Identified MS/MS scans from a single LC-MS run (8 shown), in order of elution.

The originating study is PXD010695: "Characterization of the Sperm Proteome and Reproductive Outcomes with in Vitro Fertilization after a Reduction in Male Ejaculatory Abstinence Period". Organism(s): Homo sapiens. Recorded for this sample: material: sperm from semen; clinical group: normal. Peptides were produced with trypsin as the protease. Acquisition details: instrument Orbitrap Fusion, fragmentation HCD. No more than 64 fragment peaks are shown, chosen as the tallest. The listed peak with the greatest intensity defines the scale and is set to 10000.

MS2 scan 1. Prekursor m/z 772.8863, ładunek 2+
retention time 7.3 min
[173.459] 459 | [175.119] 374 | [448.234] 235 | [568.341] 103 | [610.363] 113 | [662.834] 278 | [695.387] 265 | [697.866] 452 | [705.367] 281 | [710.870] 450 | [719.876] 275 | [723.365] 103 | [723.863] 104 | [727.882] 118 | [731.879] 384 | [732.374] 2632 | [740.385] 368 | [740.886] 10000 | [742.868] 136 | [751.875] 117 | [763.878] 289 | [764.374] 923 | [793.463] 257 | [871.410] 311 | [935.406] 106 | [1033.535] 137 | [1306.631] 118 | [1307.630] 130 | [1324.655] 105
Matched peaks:
m/z 175.119: y1+ +R
m/z 448.234: y3+ +LC(+57.02)
m/z 935.406: y7+
m/z 610.363: b3+ +(+229.16)-SHR
m/z 871.410: y7-CH4SO+
m/z 1033.535: b7-CH4SO+
m/z 740.886: precursor-CH4SO++
m/z 763.878: precursor-H2O++
m/z 764.374: precursor-NH3++
Sequences that fit:
* (+229.16)-SHRPNM(+15.99)ELC(+57.02)R: strong, 90%
Chemical formula: C59[13C]4H106N21[15N]O19S2 | Source protein: Tektin-4 (TEKT4, Q8WW24)

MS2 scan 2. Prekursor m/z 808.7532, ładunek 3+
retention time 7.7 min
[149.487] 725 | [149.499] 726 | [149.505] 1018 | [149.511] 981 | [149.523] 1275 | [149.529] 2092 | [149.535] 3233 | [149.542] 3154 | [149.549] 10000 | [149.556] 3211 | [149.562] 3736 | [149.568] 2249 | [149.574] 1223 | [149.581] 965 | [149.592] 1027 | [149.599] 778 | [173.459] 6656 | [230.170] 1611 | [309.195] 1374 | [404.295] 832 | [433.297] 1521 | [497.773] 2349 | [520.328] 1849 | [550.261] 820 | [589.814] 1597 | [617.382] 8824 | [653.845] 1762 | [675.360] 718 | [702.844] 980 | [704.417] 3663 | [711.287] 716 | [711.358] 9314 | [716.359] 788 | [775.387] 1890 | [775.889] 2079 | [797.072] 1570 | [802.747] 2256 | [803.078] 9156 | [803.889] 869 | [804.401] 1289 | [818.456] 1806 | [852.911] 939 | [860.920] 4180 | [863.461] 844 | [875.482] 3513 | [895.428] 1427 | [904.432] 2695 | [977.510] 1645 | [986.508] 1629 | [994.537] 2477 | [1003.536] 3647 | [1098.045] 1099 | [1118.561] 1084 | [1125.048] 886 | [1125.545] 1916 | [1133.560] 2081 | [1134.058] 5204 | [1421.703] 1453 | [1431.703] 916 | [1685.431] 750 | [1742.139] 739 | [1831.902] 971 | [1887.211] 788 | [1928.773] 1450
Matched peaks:
m/z 433.297: y2+ +GK(+229.16)
m/z 520.328: y3+ +S
m/z 617.382: y4+ +P
m/z 309.195: y4++
m/z 704.417: y5+ +S
m/z 818.456: y6+ +N
m/z 875.482: y7+ +G
m/z 1003.536: y8+ +Q
m/z 1118.561: y9+ +D
m/z 994.537: b7+
m/z 497.773: b7++
m/z 589.814: b9++ +PS
m/z 653.845: b10++ +Q
m/z 1421.703: b11+ +D
m/z 711.358: b11++
m/z 775.387: b12++ +Q
m/z 860.920: b14++ +GN
m/z 904.432: b15++ +S
m/z 986.508: y8-NH3+
m/z 863.461: b6-NH3+
m/z 977.510: b7-NH3+
m/z 702.844: b11-NH3++
m/z 895.428: b15-H2O++
m/z 802.747: precursor-H2O+++
m/z 803.078: precursor-NH3+++
m/z 230.170: tag ion
m/z 775.889: b12++ M+1
Sequences that fit:
* (+229.16)-AHRGTQNPSQDQGNSPSGK(+229.16): very strong, 99%
Chemical formula: C93[13C]8H164N32[15N]2O35 | Source protein: Semenogelin-1 (SEMG1, P04279)

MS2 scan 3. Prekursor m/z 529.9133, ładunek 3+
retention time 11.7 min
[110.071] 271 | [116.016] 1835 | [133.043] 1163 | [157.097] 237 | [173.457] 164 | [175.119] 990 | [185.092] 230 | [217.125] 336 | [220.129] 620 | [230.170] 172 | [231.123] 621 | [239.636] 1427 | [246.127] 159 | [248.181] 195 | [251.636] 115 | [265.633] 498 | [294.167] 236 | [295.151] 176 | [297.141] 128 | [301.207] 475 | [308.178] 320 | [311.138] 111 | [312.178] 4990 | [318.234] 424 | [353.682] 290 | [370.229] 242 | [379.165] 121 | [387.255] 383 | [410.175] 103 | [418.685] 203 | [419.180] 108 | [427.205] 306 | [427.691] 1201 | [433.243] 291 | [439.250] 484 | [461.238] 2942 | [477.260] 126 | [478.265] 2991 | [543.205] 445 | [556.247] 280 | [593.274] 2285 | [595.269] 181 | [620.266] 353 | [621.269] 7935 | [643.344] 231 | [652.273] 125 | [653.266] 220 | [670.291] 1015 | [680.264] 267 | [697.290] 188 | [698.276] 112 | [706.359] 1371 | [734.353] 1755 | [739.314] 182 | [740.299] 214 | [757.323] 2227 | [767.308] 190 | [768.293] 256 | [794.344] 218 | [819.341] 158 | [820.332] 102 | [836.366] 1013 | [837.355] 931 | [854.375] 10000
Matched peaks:
m/z 175.119: y1+ +R
m/z 312.178: y2+ +H
m/z 427.205: y3+ +D
m/z 556.247: y4+ +E
m/z 670.291: y5+ +N
m/z 757.323: y6+ +S
m/z 379.165: y6++
m/z 854.375: y7+ +P
m/z 427.691: y7++
m/z 301.207: b1+ +(+229.16)-A
m/z 461.238: b2+ +C(+57.02)
m/z 621.269: b3+ +C(+57.02)
m/z 734.353: b4+ +I
m/z 294.167: y2-H2O+
m/z 295.151: y2-NH3+
m/z 410.175: y3-NH3+
m/z 653.266: y5-NH3+
m/z 739.314: y6-H2O+
m/z 740.299: y6-NH3+
m/z 836.366: y7-H2O+
m/z 837.355: y7-NH3+
m/z 418.685: y7-H2O++
m/z 419.180: y7-NH3++
m/z 433.243: a2+
m/z 593.274: a3+
m/z 706.359: a4+
m/z 157.097: int PS-CO
m/z 185.092: int PS
m/z 543.205: int PSNED
m/z 680.264: int PSNEDH
m/z 110.071: immonium H
m/z 133.043: immonium C(cam)
m/z 230.170: tag ion
Sequences that fit:
* (+229.16)-AC(+57.02)C(+57.02)IPSNEDHR: very strong, 99%
Chemical formula: C60[13C]4H103N20[15N]O22S2 | Source protein: Defensin beta 118 (DEFB118, Q96PH6)

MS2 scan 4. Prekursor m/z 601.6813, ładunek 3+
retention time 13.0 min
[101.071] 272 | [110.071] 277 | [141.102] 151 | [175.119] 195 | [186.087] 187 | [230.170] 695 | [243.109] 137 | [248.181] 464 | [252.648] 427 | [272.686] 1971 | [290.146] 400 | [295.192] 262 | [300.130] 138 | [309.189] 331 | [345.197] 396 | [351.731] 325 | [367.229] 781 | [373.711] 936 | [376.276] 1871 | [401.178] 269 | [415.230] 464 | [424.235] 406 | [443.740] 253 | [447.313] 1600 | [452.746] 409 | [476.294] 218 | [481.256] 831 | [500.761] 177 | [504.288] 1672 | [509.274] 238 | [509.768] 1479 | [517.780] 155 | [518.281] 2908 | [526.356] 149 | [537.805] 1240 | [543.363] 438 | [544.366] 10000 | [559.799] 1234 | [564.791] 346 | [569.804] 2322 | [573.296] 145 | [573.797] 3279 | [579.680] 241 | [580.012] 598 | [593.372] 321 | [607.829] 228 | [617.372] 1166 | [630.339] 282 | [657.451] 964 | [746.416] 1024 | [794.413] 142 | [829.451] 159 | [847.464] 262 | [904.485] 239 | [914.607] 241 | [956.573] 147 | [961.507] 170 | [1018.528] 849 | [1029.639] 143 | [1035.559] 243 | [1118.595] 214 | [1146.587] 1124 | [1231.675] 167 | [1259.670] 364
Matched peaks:
m/z 376.276: y1+ +K(+229.16)
m/z 447.313: y2+ +A
m/z 544.366: y3+ +P
m/z 272.686: y3++
m/z 657.451: y4+ +L
m/z 956.573: y8+
m/z 367.229: b1+ +(+229.16)-H
m/z 504.288: b2+ +H
m/z 252.648: b2++
m/z 617.372: b3+ +I
m/z 309.189: b3++
m/z 746.416: b4+ +E
m/z 373.711: b4++
m/z 847.464: b5+ +T
m/z 424.235: b5++
m/z 904.485: b6+ +G
m/z 452.746: b6++
m/z 961.507: b7+ +G
m/z 481.256: b7++
m/z 1018.528: b8+ +G
m/z 509.768: b8++
m/z 1146.587: b9+ +Q
m/z 573.797: b9++
m/z 1259.670: b10+ +L
m/z 630.339: b10++
m/z 526.356: y3-H2O+
m/z 829.451: b5-H2O+
m/z 415.230: b5-H2O++
m/z 443.740: b6-H2O++
m/z 500.761: b8-H2O++
m/z 564.791: b9-H2O++
m/z 476.294: a2+
m/z 1118.595: a9+
m/z 1231.675: a10+
m/z 186.087: int GQ
m/z 243.109: int GGQ
m/z 300.130: int GGGQ
m/z 101.071: immonium Q
m/z 110.071: immonium H
m/z 230.170: tag ion
Sequences that fit:
* (+229.16)-HHIETGGGQLPAK(+229.16): very strong, 99%
Chemical formula: C74[13C]8H133N21[15N]2O22 | Source protein: Stalled ribosome sensor GCN1 (GCN1, Q92616)

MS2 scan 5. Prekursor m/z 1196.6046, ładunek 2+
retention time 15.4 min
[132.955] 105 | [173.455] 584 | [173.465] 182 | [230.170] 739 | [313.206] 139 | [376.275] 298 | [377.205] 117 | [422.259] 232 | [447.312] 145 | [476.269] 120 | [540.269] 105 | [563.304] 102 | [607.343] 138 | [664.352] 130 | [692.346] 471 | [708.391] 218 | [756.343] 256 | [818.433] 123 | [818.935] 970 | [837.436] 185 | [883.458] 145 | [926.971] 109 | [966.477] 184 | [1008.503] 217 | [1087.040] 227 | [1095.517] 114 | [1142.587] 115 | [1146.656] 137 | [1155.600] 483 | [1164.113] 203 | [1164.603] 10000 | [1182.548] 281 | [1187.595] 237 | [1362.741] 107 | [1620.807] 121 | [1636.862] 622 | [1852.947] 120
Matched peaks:
m/z 376.275: y1+ +K(+229.16)
m/z 447.312: y2+ +A
m/z 607.343: y3+ +C(+57.02)
m/z 708.391: y4+ +T
m/z 837.436: y5+ +E
m/z 966.477: y6+ +E
m/z 1095.517: y7+ +E
m/z 1182.548: y8+ +S
m/z 1636.862: y10+ +PK(+229.16)
m/z 818.935: y10++
m/z 883.458: y11++ +E
m/z 1852.947: y12+ +S
m/z 926.971: y12++
m/z 1008.503: y13++ +Y
m/z 377.205: b1+ +(+229.16)-M(+15.99)
m/z 540.269: b2+ +Y
m/z 756.343: b4+ +SE
m/z 476.269: b2-CH4SO+
m/z 563.304: b3-CH4SO+
m/z 692.346: b4-CH4SO+
m/z 1146.656: b6-CH4SO+
m/z 1620.807: b10-CH4SO+
m/z 1164.603: precursor-CH4SO++
m/z 1187.595: precursor-H2O++
m/z 230.170: tag ion
Sequences that fit:
* (+229.16)-M(+15.99)YSEPK(+229.16)SEEETC(+57.02)AK(+229.16): very strong, 99%
Chemical formula: C93[13C]12H169N20[15N]3O35S2 | Source protein: A-kinase anchor protein 3 (AKAP3, O75969)

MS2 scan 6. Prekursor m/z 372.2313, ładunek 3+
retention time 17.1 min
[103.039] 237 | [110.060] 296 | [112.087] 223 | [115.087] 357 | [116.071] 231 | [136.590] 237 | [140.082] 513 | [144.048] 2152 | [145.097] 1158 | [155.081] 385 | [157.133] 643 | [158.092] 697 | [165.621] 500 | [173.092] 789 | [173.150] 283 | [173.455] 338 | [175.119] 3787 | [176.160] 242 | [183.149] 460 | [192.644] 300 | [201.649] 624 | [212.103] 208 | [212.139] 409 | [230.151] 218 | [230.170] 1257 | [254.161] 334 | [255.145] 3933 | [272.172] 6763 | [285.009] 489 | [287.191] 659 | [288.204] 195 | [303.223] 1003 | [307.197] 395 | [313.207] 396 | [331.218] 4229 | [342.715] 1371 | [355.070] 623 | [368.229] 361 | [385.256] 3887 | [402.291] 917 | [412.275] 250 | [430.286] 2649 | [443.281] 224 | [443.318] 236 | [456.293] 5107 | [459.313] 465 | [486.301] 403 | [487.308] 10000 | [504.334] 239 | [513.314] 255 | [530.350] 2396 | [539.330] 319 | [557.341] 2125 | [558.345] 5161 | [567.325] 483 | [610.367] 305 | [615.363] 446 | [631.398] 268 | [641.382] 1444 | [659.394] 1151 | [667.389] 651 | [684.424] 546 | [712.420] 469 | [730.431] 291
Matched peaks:
m/z 175.119: y1+ +R
m/z 272.172: y2+ +P
m/z 136.590: y2++
m/z 385.256: y3+ +L
m/z 456.293: y4+ +A
m/z 557.341: y5+ +T
m/z 331.218: b1+ +(+229.16)-T
m/z 430.286: b2+ +V
m/z 487.308: b3+ +G
m/z 558.345: b4+ +A
m/z 659.394: b5+ +T
m/z 730.431: b6+ +A
m/z 158.092: y1-NH3+
m/z 254.161: y2-H2O+
m/z 255.145: y2-NH3+
m/z 368.229: y3-NH3+
m/z 539.330: y5-H2O+
m/z 610.367: y6-H2O+
m/z 667.389: y7-H2O+
m/z 412.275: b2-H2O+
m/z 641.382: b5-H2O+
m/z 712.420: b6-H2O+
m/z 303.223: a1+
m/z 402.291: a2+
m/z 459.313: a3+
m/z 530.350: a4+
m/z 631.398: a5+
m/z 145.097: int AT-CO
m/z 155.081: int AT-H2O
m/z 173.092: int AT
m/z 112.087: immonium R-NH3
m/z 230.170: tag ion
Sequences that fit:
* (+229.16)-TVGATALPR: very strong, 99%
Chemical formula: C46[13C]4H88N13[15N]O14 | Source protein: T-complex protein 1 subunit theta (CCT8, P50990)

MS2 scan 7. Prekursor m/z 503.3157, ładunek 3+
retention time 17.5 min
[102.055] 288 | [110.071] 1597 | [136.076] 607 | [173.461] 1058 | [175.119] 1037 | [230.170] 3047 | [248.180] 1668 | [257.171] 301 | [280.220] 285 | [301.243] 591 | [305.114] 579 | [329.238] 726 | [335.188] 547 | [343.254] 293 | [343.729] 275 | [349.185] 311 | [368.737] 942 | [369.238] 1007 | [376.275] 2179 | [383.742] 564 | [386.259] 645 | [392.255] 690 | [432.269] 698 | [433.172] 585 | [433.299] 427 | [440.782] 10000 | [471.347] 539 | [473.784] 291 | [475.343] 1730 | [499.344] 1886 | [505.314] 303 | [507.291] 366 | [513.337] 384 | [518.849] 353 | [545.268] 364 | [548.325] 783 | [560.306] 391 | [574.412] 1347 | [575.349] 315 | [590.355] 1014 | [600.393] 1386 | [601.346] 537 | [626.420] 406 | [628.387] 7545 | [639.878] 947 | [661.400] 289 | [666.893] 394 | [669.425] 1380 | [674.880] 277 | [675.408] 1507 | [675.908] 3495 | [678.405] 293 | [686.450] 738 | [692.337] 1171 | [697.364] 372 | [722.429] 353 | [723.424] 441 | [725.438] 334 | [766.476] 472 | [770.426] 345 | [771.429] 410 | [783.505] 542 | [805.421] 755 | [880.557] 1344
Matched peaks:
m/z 175.119: y1+ +R
m/z 686.450: y4+ +PGK(+229.16)
m/z 343.729: y4++
m/z 783.505: y5+ +P
m/z 392.255: y5++
m/z 880.557: y6+ +P
m/z 440.782: y6++
m/z 590.355: y9++ +GLE
m/z 329.238: b1+ +(+229.16)-V
m/z 386.259: b2+ +G
m/z 499.344: b3+ +L
m/z 628.387: b4+ +E
m/z 725.438: b5+ +P
m/z 669.425: y4-NH3+
m/z 766.476: y5-NH3+
m/z 383.742: y5-NH3++
m/z 432.269: y6-NH3++
m/z 301.243: a1+
m/z 471.347: a3+
m/z 600.393: a4+
m/z 349.185: int PPPG
m/z 102.055: immonium E
m/z 230.170: tag ion
Sequences that fit:
* (+229.16)-VGLEPPPGK(+229.16)R: very strong, 99%
Chemical formula: C63[13C]8H120N16[15N]2O17 | Source protein: Cancer-related nucleoside-triphosphatase (NTPCR, Q9BSD7)

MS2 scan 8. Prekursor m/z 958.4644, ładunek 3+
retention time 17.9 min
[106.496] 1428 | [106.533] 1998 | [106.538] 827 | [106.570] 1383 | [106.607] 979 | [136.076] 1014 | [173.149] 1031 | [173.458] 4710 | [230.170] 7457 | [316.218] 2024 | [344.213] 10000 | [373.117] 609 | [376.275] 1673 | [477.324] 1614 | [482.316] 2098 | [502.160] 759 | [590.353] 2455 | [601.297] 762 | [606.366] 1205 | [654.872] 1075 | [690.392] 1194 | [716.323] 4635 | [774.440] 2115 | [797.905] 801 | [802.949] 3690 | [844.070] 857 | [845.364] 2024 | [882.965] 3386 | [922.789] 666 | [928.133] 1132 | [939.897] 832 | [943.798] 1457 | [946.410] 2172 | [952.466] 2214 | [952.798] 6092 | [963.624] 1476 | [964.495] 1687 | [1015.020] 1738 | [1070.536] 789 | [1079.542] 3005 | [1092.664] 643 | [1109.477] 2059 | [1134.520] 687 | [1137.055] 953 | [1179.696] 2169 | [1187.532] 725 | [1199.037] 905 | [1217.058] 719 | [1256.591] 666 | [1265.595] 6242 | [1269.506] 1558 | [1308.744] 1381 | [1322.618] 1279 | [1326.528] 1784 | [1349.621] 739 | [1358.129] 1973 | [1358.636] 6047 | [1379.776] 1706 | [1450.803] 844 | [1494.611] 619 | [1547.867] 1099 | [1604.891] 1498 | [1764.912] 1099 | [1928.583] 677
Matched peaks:
m/z 376.275: y1+ +K(+229.16)
m/z 477.324: y2+ +T
m/z 606.366: y3+ +E
m/z 963.624: y4+ +K(+229.16)
m/z 482.316: y4++
m/z 1092.664: y5+ +E
m/z 1179.696: y6+ +S
m/z 590.353: y6++
m/z 1308.744: y7+ +E
m/z 654.872: y7++
m/z 1379.776: y8+ +A
m/z 690.392: y8++
m/z 1450.803: y9+ +A
m/z 1547.867: y10+ +P
m/z 774.440: y10++
m/z 1604.891: y11+ +G
m/z 802.949: y11++
m/z 1764.912: y12+ +C(+57.02)
m/z 882.965: y12++
m/z 964.495: y13++ +Y
m/z 1015.020: y14++ +T
m/z 1079.542: y15++ +E
m/z 1137.055: y16++ +D
m/z 1217.058: y17++ +C(+57.02)
m/z 1265.595: y18++ +P
m/z 844.070: y18+++
m/z 344.213: b1+ +(+229.16)-N
m/z 601.297: b3+ +PC(+57.02)
m/z 716.323: b4+ +D
m/z 845.364: b5+ +E
m/z 946.410: b6+ +T
m/z 1109.477: b7+ +Y
m/z 1269.506: b8+ +C(+57.02)
m/z 1326.528: b9+ +G
m/z 1494.611: b11+ +PA
m/z 1134.520: b16++
m/z 1199.037: b17++ +E
m/z 1070.536: y15-H2O++
m/z 1256.591: y18-H2O++
m/z 316.218: a1+
m/z 952.466: precursor-H2O+++
m/z 952.798: precursor-NH3+++
m/z 373.117: int PC(+57.02)D
m/z 502.160: int PC(+57.02)DE
m/z 136.076: immonium Y
m/z 230.170: tag ion
Sequences that fit:
* (+229.16)-NPC(+57.02)DETYC(+57.02)GPAAESEK(+229.16)ETK(+229.16): very strong, 99%
Chemical formula: C112[13C]12H196N27[15N]3O43S2 | Source protein: Carboxypeptidase B (CPB1, P15086)